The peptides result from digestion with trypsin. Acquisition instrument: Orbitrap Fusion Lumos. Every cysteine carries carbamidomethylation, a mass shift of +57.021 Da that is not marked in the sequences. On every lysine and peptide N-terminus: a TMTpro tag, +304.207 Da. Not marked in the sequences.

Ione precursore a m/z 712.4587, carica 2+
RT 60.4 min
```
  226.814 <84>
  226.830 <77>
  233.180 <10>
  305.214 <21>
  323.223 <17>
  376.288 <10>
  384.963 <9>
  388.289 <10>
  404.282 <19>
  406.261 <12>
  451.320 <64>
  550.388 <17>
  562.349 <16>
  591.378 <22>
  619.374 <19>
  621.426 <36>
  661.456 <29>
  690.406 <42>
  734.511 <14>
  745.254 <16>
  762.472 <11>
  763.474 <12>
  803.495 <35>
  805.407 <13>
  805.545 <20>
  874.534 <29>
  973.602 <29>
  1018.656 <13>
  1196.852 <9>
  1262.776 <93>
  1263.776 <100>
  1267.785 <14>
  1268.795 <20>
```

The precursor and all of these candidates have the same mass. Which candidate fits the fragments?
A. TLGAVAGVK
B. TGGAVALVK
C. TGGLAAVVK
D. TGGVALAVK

D

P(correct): 0.99
Peak annotations:
305.214	intact tag
406.261	b1
451.320	y1
550.388	y2
591.378	a4
619.374	b4
621.426	y3
690.406	b5
734.511	y4
803.495	b6
805.545	y5
874.534	b7
973.602	b8
1018.656	y8